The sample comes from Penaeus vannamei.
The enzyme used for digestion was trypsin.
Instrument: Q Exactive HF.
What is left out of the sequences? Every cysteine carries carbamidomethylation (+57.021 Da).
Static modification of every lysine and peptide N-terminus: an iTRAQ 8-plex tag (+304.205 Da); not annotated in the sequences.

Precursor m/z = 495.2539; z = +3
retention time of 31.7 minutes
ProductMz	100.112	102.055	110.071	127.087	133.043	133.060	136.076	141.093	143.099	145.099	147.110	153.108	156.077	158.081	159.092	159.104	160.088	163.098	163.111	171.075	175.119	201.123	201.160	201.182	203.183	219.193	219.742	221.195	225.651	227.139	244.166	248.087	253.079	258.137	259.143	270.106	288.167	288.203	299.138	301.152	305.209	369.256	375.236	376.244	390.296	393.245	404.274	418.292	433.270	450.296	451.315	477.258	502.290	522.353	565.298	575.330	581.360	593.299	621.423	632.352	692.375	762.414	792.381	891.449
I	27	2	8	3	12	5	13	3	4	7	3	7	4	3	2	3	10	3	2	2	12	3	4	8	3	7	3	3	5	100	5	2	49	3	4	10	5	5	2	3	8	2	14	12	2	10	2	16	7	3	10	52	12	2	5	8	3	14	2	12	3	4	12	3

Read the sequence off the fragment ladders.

The neutral mass calculated from the precursor m/z 495.2539 and charge 3+ is 1482.740 Da.

For the y series, read from the C-terminus and start from water plus a proton (19.018):
y1 175.119: +156.101 = R
y? 575.330: +400.211 = an unread stretch
y? 632.352: +57.022 = G
y? 792.381: +160.029 = C(+57.02)
y? 891.449: +99.068 = V
How far from the last y ion to MH+? 592.30 = a mass that would fit C(+57.02) + Q, after taking off the terminal +304.21

The b ions, taken from the N-terminus, build up from a proton (1.007):
b1 376.244: +375.237 = A with the terminal +304.21
b2 433.270: +57.026 = G
b3 593.299: +160.029 = C(+57.02)
b4 692.375: +99.076 = V

These singly charged ions give only part of the sequence: AGCVCG<gap 400.211>R.

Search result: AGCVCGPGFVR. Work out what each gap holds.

The gap of 400.211 is PGFV, calculated 400.211.
Total: 1482.738 Da calculated, 1482.740 Da from the precursor.

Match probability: 99%
Peak annotations: 133.043 immonium C(cam); 175.119 y1; 288.167 y5++; 376.244 b1; 433.270 b2; 565.298 a3; 575.330 y5; 593.299 b3; 632.352 y6; 692.375 b4; 792.381 y7; 891.449 y8